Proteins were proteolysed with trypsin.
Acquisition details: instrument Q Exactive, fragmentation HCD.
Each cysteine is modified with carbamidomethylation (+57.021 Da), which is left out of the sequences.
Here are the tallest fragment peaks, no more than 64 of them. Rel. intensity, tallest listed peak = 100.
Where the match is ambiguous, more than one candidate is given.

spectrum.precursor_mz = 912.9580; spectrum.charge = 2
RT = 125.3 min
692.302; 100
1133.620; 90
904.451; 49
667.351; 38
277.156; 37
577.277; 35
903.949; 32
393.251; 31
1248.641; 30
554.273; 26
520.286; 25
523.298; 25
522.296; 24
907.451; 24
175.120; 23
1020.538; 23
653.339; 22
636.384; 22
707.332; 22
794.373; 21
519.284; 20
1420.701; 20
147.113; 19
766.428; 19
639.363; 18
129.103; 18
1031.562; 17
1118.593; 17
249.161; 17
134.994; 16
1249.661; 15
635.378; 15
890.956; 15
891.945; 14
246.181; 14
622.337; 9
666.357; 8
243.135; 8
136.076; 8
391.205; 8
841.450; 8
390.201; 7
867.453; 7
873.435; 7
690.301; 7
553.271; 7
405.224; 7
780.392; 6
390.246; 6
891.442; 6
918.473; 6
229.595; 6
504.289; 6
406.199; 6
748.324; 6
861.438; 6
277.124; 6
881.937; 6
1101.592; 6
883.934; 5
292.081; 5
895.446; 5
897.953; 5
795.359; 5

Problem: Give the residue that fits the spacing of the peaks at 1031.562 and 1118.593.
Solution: The gap is 87.031, which matches serine (S), residue mass 87.032.

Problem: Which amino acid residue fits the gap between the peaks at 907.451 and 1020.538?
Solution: The gap is 113.087, which matches leucine or isoleucine (L/I), residue mass 113.084.

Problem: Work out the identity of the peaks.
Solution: b6 at 692.302, y9 at 1133.620, precursor-NH3++ at 904.451, b5 at 577.277, precursor-H2O++ at 903.949, y10 at 1248.641, y7 at 907.451, y1 at 175.120, y8 at 1020.538, y5 at 707.332, y6 at 794.373, y12 at 1420.701, b9 at 1031.562, b10 at 1118.593, y5-NH3 at 690.301, b3 at 405.224, y13-NH3++ at 780.392, b8 at 918.473

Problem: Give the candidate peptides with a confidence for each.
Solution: FTRGDDILLSPCFQR (prob. 99%)